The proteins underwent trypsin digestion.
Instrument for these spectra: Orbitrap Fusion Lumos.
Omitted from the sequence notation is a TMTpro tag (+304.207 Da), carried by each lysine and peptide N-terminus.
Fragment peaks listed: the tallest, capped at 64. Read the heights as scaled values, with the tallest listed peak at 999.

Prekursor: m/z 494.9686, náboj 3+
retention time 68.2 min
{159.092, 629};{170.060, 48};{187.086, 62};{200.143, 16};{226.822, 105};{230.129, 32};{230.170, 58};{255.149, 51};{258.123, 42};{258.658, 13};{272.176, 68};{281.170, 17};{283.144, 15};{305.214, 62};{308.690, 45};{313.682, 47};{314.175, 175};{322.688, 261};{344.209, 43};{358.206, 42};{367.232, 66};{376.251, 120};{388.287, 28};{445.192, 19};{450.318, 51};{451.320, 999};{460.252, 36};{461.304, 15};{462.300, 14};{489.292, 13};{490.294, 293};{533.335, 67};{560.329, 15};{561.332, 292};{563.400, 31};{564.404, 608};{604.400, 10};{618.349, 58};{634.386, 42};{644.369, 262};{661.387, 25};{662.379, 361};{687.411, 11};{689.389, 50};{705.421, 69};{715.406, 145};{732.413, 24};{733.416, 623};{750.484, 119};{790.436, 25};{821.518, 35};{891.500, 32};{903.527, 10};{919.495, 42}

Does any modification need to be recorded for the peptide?
None to report.

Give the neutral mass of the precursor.
By the relation M = (m/z − 1.00728) × 3, M is 1481.884 Da.

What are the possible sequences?
  ANATAWLK 99%

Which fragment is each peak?
451.320 [y1 +K] | 564.404 [y2 +L] | 750.484 [y3 +W] | 821.518 [y4 +A] | 376.251 [b1 +A] | 490.294 [b2 +N] | 561.332 [b3 +A] | 662.379 [b4 +T] | 733.416 [b5 +A] | 919.495 [b6 +W] | 367.232 [y3-NH3++] | 644.369 [b4-H2O] | 715.406 [b5-H2O] | 462.300 [a2] | 533.335 [a3] | 634.386 [a4] | 705.421 [a5] | 891.500 [a6] | 489.292 [prec-NH3+++] | 230.129 [int(AW-CO)] | 258.123 [int(AW)] | 159.092 [imm(W)] | 305.214 [cleaved tag]

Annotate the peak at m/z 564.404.
The peak at m/z 564.404 is y2: the last 2 residues (LK), charge 1+.

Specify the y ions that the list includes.
y1, y2, y3 and y4.